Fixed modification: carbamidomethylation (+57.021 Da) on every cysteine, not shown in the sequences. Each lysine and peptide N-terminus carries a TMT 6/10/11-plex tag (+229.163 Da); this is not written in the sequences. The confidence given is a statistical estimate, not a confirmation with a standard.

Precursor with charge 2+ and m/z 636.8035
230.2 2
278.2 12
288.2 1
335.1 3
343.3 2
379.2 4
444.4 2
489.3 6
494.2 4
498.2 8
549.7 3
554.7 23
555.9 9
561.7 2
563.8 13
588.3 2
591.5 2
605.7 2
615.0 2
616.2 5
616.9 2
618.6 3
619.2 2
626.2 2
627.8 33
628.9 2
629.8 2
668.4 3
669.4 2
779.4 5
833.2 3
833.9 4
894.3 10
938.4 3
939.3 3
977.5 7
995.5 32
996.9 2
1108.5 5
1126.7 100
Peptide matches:
1. LTGDYDTMQ | 99%
Modified residues: only the fixed ones
Elemental formula: C51[13C]4H86N11[15N]O20S
Calculated monoisotopic mass: 1271.5907 Da
Intensity explained: 66%
Cleavages seen: 5 of 8
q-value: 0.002
Source protein: 60S ribosomal protein L25 (PAPYR_9730, A0ABQ8UET1)
Protein's organism: Paratrimastix pyriformis
Termini: one end was not made by the enzyme
Fragment annotation: y2+ 278.2 | y3+ 379.2 | y4+ 494.2 | b4+ 616.2 | parent-H2O++ 627.8 | b5+ 779.4 | b6+ 894.3 | b7-H2O+ 977.5 | b7+ 995.5 | b8-H2O+ 1108.5 | b8+ 1126.7

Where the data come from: This one is from Paratrimastix pyriformis. Experimental condition: material: cells; tmt channels: differential centrifugation subcellular fractions (LOPIT). Enzyme used for proteolysis: trypsin. Acquired on Orbitrap Fusion with CID. Fragment masses are of low resolution, good to about 0.5 m/z.